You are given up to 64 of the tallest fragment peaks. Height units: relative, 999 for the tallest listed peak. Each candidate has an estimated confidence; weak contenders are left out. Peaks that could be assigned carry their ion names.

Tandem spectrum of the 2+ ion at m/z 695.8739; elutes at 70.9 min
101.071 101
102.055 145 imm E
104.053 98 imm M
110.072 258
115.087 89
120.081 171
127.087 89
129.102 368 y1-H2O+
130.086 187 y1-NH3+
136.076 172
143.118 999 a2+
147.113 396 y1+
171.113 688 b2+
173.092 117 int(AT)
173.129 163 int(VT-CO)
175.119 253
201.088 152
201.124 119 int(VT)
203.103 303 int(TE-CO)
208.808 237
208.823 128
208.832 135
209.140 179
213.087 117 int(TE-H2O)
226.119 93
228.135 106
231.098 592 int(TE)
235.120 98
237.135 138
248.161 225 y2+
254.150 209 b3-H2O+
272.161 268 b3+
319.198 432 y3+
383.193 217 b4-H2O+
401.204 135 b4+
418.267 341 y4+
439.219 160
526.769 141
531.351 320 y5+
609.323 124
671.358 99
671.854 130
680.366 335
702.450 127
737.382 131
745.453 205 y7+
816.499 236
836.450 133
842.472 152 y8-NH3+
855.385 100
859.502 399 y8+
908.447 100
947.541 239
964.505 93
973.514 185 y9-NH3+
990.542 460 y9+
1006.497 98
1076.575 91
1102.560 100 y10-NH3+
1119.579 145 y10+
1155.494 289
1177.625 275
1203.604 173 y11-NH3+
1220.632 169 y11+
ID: AVTEMNGR(cit)IVATK
Confidence: 90%
Alternatives: AVTEMN(deam)GRIVATK, probability 10%
The doubt is over which residue is modified.
PTMs: citrullination on R8; Share of listed intensity explained: 61%

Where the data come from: The biological source of the sample is Homo sapiens. Conditions of this sample: material: stimulated saliva; extract: LysC and trypsin digest; method: nano-LC C18 reversed phase, Q Exactive HF, top12 DDA HCD. The enzyme used for digestion was trypsin. Fragmented using HCD.